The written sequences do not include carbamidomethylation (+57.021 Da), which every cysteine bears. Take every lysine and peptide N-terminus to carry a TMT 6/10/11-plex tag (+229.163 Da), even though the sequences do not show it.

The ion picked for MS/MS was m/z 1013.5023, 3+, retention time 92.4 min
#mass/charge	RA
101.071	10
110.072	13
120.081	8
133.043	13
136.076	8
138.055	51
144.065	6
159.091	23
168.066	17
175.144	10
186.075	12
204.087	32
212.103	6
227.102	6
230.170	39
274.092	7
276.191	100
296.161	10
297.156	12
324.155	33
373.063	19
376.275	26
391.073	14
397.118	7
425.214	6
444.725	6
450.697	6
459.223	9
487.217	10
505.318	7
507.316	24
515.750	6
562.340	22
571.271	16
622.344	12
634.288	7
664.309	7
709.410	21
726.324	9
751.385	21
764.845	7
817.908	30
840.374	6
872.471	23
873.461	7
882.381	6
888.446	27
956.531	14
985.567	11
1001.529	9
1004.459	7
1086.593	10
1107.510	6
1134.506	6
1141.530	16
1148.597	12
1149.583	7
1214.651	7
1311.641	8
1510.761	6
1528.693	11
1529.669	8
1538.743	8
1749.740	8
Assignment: DHEDSSLQWSNPAQQTLYFGEK
How sure: very high, 99%
Other contenders: n/a
Modified residues: only the fixed ones | Chemical formula: C129[13C]8H202N32[15N]2O44 | Monoisotopic mass: 3037.4823 Da | Error: +0.9 ppm | Explained intensity: 36% | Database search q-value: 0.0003
Assigned peaks:
101.071: imm Q
110.072: imm H
120.081: imm F
136.076: imm Y
159.091: imm W
230.170: intact tag
297.156: PAQ internal
376.275: y1+
425.214: PAQQ internal
450.697: b6++
505.318: y2+
562.340: y3+
571.271: b8++
664.309: b9++
709.410: y4+
726.324: b4+
764.845: b11++
840.374: b13-NH3++
872.471: y5+
882.381: b6-H2O+
985.567: y6+
1086.593: y7+
1141.530: b8+
1214.651: y8+
1528.693: b11+

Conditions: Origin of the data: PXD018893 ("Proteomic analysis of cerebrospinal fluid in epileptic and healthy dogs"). Organism(s): Canis lupus familiaris. Sample details: material: cerebrospinal fluid. The proteins were cleaved with trypsin. Mass spectrometer used: Q Exactive Plus.